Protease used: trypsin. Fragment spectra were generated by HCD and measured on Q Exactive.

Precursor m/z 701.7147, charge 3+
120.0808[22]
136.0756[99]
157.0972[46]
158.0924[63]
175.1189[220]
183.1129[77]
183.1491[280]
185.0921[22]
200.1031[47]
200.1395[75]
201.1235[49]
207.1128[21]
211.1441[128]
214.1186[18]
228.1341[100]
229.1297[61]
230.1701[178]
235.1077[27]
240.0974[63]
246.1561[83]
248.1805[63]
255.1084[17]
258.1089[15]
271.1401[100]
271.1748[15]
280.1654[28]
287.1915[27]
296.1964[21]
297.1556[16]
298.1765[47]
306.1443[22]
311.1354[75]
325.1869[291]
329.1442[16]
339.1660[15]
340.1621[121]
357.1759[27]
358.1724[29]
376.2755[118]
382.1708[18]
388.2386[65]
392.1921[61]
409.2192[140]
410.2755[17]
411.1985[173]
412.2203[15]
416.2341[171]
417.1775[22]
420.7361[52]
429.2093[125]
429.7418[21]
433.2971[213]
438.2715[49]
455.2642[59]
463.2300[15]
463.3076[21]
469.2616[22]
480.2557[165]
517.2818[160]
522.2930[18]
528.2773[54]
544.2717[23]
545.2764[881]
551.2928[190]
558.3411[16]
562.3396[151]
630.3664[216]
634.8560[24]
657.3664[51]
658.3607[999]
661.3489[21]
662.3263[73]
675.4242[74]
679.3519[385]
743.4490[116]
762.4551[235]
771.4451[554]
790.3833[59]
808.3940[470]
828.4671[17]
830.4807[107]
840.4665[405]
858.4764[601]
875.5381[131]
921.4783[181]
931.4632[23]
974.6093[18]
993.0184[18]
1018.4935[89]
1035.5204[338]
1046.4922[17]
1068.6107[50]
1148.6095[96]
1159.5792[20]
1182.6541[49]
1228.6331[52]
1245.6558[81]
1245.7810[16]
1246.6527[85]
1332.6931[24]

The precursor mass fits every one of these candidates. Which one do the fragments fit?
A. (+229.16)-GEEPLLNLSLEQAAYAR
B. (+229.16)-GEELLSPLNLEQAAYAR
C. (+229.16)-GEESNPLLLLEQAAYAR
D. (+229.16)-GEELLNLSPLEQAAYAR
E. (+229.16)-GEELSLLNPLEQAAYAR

B; (+229.16)-GEELLSPLNLEQAAYAR. Matches among the b and y ions: 12 for A, 20 for B, 12 for C, 15 for D and 15 for E.

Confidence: 0.99
Fragment assignments: {"imm(Y)": 136.0756, "SP-CO internal": 157.0972, "y1-NH3": 158.0924, "y1": 175.1189, "LS-H2O internal": 183.1129, "PL-CO internal": 183.1491, "SP internal": 185.0921, "QA internal": 200.1031, "LN-CO internal": 200.1395, "LS internal": 201.1235, "AY-CO internal": 207.1128, "PL internal": 211.1441, "LN internal": 228.1341, "y2-NH3": 229.1297, "tag ion": 230.1701, "AY internal": 235.1077, "EQ-H2O internal": 240.0974, "y2": 246.1561, "EQ internal": 258.1089, "QAA internal": 271.1401, "LSP-H2O internal": 280.1654, "b1": 287.1915, "LSP internal": 298.1765, "AAY internal": 306.1443, "EQA-H2O internal": 311.1354, "PLN internal": 325.1869, "EQA internal": 329.1442, "NLE-H2O internal": 339.1660, "NLE internal": 357.1759, "a2": 388.2386, "y3-NH3": 392.1921, "y3": 409.2192, "SPLN internal": 412.2203, "b2": 416.2341, "PLNL internal": 438.2715, "y4-NH3": 463.2300, "y4": 480.2557, "a3": 517.2818, "b3": 545.2764, "y5": 551.2928, "a4": 630.3664, "b4": 658.3607, "y6-NH3": 662.3263, "y6": 679.3519, "a5": 743.4490, "b5": 771.4451, "y7-H2O": 790.3833, "y7": 808.3940, "a6": 830.4807, "b6-H2O": 840.4665, "b6": 858.4764, "y8": 921.4783, "y9-NH3": 1018.4935, "y9": 1035.5204, "b8": 1068.6107, "y10": 1148.6095, "b9": 1182.6541, "y11-NH3": 1228.6331, "y11": 1245.6558, "y11 M+1": 1246.6527, "y12": 1332.6931}